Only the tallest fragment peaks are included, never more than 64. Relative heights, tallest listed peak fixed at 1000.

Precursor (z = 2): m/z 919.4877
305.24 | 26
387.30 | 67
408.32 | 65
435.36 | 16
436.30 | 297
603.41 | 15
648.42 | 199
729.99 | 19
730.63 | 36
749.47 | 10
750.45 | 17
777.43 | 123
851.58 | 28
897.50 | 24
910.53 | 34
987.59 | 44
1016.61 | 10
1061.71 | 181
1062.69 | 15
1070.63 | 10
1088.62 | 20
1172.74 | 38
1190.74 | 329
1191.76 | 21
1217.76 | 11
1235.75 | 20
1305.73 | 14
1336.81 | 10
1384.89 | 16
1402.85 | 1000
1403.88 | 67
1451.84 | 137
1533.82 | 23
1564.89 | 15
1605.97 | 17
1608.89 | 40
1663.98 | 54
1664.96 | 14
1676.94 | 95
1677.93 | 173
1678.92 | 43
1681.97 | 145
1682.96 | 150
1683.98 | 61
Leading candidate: (tmtpro)-MPDEPITFTDLVR - 99%
Modified residues: a TMTpro tag on the N-terminus
Chemical formula: C76[13C]7H133N17[15N]2O25S
Monoisotopic mass: 1836.9616 Da
Explained intensity: 75%
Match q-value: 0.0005
From protein: Glutamate--tRNA ligase (gltX, A0A5P2DQN6)
Stretches of unproven order: P2-D3, P5-I6
Marked peaks: 387.30: y3; 408.32: a1; 436.30: b1; 603.41: y5; 648.42: b3; 777.43: b4; 851.58: y7; 910.53: parent-18(2+); 987.59: b6; 1061.71: y9; 1062.69: y9 13C; 1070.63: b7-18; 1088.62: b7; 1172.74: y10-18; 1190.74: y10; 1191.76: y10 13C; 1217.76: b8-18; 1235.75: b8; 1336.81: b9; 1402.85: y12; 1403.88: y12 13C; 1451.84: b10; 1564.89: b11; 1663.98: b12; 1664.96: b12 13C

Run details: The sample is from Streptomyces venezuelae. Mycelium from 5-day agar colonies lysed (SDS, French press, boiling), methanol/chloroform precipitated, trypsin digested, TMT16plex (12 channels) labelled, pooled, high-pH reversed-phase fractionated, analysed on Orbitrap Eclipse with RTS. Conditions of this sample: strain: NRRL B-65442; material: mycelium from agar colonies; time: 5 days; mixed channels: wild type and mtrA deletion, each on MYM agar and R2YE agar; genome: NZ_CP018074.1. enzyme=trypsin. Acquisition: CID on Orbitrap Eclipse. Low-resolution MS/MS; allow 0.5 m/z on fragment masses.